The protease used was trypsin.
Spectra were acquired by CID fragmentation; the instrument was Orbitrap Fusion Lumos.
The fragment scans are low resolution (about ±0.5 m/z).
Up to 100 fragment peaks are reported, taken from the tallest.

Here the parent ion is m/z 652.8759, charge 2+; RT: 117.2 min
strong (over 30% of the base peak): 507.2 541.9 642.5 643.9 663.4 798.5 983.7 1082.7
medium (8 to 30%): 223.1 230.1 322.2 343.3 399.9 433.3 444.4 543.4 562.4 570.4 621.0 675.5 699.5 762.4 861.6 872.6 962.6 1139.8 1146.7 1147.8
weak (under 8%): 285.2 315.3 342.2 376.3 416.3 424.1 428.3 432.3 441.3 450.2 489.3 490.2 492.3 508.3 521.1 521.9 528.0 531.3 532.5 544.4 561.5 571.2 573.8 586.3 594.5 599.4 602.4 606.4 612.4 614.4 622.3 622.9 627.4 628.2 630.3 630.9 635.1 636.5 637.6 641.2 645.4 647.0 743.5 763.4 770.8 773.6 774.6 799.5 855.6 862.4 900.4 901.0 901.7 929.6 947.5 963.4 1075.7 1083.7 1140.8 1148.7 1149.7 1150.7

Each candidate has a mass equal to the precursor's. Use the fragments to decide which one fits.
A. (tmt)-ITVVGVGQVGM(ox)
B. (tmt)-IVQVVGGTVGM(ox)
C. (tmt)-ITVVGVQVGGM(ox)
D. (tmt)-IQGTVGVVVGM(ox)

A fits best.

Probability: 99%
Explained peaks:
mz,ion
798.5,b6
1082.7,b9
507.2,y5
642.5,b4
983.7,b8
643.9,precursor-H2O^2
663.4,y7
962.6,y10
223.1,y2
322.2,y3
1139.8,b10
762.4,y8
543.4,b3
433.3,y4-NH3
861.6,y9
343.3,b1
444.4,b2
699.5,b5
855.6,b7
606.4,y6
315.3,a1
490.2,y5-NH3
450.2,y4
1083.7,b9+i
489.3,y5-H2O
799.5,b6+i
963.4,y10+i
862.4,y9+i
544.4,b3+i
1140.8,b10+i
763.4,y8+i
508.3,y5+i